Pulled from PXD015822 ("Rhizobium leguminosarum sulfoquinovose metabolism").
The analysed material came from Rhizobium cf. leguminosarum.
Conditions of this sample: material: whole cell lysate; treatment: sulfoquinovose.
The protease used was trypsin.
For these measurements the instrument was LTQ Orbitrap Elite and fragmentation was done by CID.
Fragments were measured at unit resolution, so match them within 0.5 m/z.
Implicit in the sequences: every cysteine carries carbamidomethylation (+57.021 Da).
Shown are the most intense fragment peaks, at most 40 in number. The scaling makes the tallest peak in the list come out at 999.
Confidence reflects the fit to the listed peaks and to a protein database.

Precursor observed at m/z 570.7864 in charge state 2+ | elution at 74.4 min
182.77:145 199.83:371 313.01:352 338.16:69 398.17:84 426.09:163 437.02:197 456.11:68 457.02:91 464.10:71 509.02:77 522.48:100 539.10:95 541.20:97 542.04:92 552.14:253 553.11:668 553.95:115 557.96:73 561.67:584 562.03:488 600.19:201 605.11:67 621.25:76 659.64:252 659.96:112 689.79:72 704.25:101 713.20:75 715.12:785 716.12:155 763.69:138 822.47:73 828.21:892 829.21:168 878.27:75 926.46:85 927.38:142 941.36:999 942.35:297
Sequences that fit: {"AQLLDYFDR": "firm"}
PTMs: none | Bond coverage: 5 of 8 | Order not shown by the fragments: A1-Q2, F7-R9
Peak identities: 941.36 y7 | 828.21 y6 | 715.12 y5 | 561.67 prec-H2O 2+ | 199.83 b2 | 313.01 b3 | 942.35 y7 13C | 600.19 y4 | 437.02 y3 | 829.21 y6 13C | 426.09 b4 | 716.12 y5 13C | 182.77 b2-NH3 | 704.25 b6 | 541.20 b5